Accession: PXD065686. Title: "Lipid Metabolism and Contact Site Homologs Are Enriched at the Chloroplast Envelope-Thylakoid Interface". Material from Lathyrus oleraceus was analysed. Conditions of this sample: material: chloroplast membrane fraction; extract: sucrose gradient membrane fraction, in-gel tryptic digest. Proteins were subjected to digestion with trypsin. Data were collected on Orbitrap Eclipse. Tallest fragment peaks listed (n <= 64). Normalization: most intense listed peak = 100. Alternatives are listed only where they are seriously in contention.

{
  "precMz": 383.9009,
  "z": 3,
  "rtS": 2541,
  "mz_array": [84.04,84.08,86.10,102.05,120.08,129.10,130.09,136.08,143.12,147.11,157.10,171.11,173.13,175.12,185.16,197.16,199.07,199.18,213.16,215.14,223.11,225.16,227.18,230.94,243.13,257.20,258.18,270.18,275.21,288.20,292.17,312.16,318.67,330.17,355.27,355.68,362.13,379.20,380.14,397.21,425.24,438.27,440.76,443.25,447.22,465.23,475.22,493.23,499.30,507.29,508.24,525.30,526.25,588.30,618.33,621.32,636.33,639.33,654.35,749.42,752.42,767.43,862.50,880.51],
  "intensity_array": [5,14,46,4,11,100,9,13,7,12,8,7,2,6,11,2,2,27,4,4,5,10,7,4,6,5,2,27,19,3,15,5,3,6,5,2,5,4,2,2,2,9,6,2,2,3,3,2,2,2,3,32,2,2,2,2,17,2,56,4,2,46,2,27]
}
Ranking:
1) LGVLIESYKK [99%]
Calculated monoisotopic mass: 1148.6805 Da
Share of listed intensity explained: 88%
Species: Pisum sativum
Stretches of unproven order: L1-G2
Explained peaks: 147.11 [y1]; 275.21 [y2]; 438.27 [y3]; 525.30 [y4]; 654.35 [y5]; 767.43 [y6]; 880.51 [y7]; 440.76 [y7++]; 171.11 [b2]; 270.18 [b3]; 129.10 [y1-H2O]; 130.09 [y1-NH3]; 257.20 [y2-H2O]; 258.18 [y2-NH3]; 507.29 [y4-H2O]; 636.33 [y5-H2O]; 318.67 [y5-H2O++]; 749.42 [y6-H2O]; 862.50 [y7-H2O]; 143.12 [a2]; 157.10 [int(GV)]; 185.16 [int(VL-CO)]; 199.18 [int(LI-CO)]; 213.16 [int(VL)]; 215.14 [int(IE-CO)]; 227.18 [int(LI)]; 243.13 [int(IE)]; 292.17 [int(YK)]; 312.16 [int(IES-H2O)]; 330.17 [int(IES)]; 362.13 [int(ESY-H2O)]; 379.20 [int(SYK)]; 380.14 [int(ESY)]; 443.25 [int(LIES)]; 493.23 [int(IESY)]; 508.24 [int(ESYK)]; 84.04 [Imm-E-H2O]; 84.08 [Imm-K-NH3]; 86.10 [Imm-L/I]; 102.05 [Imm-E]; 136.08 [Imm-Y]